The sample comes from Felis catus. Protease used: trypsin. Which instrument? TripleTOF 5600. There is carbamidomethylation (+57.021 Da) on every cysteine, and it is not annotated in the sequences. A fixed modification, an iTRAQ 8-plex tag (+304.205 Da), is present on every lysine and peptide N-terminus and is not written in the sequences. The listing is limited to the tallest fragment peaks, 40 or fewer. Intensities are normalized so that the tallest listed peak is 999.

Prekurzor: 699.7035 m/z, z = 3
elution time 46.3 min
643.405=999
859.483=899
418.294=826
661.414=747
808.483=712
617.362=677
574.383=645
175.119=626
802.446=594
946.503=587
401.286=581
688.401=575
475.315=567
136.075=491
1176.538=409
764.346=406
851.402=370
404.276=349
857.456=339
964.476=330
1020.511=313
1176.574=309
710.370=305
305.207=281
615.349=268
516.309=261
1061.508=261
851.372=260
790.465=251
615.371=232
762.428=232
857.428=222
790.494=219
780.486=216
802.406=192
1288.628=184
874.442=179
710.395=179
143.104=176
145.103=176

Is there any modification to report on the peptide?
No modifications to list.

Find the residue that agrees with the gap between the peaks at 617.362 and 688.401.
Peak-to-peak difference 71.039; matches alanine (A), residue mass 71.037.

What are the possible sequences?
* IGVSFIDDGSNATDLLR, 0.99

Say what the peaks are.
y_1 at 175.12 | y_3 at 401.29 | b_1 at 418.29 | b_2 at 475.32 | y_4 at 516.31 | b_3 at 574.38 | y_5 at 617.36 | b_4-H2O at 643.41 | b_4 at 661.41 | y_6 at 688.40 | a_5 at 780.49 | b_5-H2O at 790.47 | y_7 at 802.45 | b_5 at 808.48 | y_9 at 946.50 | y_10 at 1061.51 | y_11 at 1176.54